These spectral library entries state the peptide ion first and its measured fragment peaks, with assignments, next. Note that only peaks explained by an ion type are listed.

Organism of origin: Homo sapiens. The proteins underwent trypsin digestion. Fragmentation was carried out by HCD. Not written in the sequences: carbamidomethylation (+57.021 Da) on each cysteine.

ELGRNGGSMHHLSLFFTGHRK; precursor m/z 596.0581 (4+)
110.072 ; intensité 40 (Imm-H)
120.081 ; intensité 100 (Imm-F)
129.103 ; intensité 5 (y1-H2O)
215.139 ; intensité 9 (a2)
223.155 ; intensité 6 (internal-HL-CO)
249.152 ; intensité 9 (y4^2)
251.151 ; intensité 10 (internal-HL)
299.675 ; intensité 19 (y5^2)
373.210 ; intensité 11 (y6^2)
440.274 ; intensité 14 (y3)
446.740 ; intensité 6 (y7^2)
448.252 ; intensité 9 (y11^3)
497.297 ; intensité 57 (y4)
520.239 ; intensité 7 (b10^2)
546.800 ; intensité 8 (y9^2)
579.766 ; intensité 13 (b11-H2O^2)
580.255 ; intensité 6 (b11-NH3^2)
588.770 ; intensité 30 (b11^2)
591.555 ; intensité 32 (parent-H2O^4)
591.806 ; intensité 36 (parent-NH3^4)
598.342 ; intensité 79 (y5)
603.346 ; intensité 12 (y10^2)
636.310 ; intensité 8 (b12-H2O^2)
645.312 ; intensité 23 (b12^2)
671.878 ; intensité 18 (y11^2)
679.823 ; intensité 44 (b13-H2O^2)
688.829 ; intensité 37 (b13^2)
713.700 ; intensité 7 (y19^3)
728.381 ; intensité 7 (y6-NH3)
736.367 ; intensité 43 (b14-H2O^2)
771.381 ; intensité 5 (b8)
809.905 ; intensité 9 (b15-H2O^2)
818.906 ; intensité 34 (b15^2)
884.406 ; intensité 7 (b9-H2O)
892.472 ; intensité 14 (y7)
902.416 ; intensité 22 (b9)
1011.484 ; intensité 6 (a10)
1021.467 ; intensité 8 (b10-H2O)
1039.475 ; intensité 27 (b10)
1092.597 ; intensité 7 (y9)
How sure: 99%

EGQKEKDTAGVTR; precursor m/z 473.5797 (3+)
101.072 ; intensité 12 (Imm-Q)
102.056 ; intensité 10 (a1)
129.066 ; intensité 7 (internal-AG)
145.098 ; intensité 6 (internal-TA-CO)
158.093 ; intensité 5 (y1-NH3)
169.061 ; intensité 13 (b2-H2O)
173.092 ; intensité 6 (internal-TA)
175.119 ; intensité 30 (y1)
186.088 ; intensité 10 (internal-GQ)
240.135 ; intensité 27 (internal-KE-H2O)
258.144 ; intensité 5 (internal-KE)
259.140 ; intensité 12 (y2-NH3)
276.168 ; intensité 14 (y2)
297.121 ; intensité 12 (b3-H2O)
375.238 ; intensité 10 (y3)
399.194 ; intensité 16 (b7-H2O^2)
415.231 ; intensité 4 (y4-NH3)
425.215 ; intensité 4 (b4-H2O)
432.257 ; intensité 100 (y4)
467.576 ; intensité 18 (parent-H2O^3)
503.295 ; intensité 53 (y5)
552.805 ; intensité 11 (y10^2)
554.258 ; intensité 14 (b5-H2O)
604.343 ; intensité 31 (y6)
645.345 ; intensité 9 (y12^2)
682.356 ; intensité 6 (b6-H2O)
719.369 ; intensité 18 (y7)
847.472 ; intensité 5 (y8)
How sure: 99%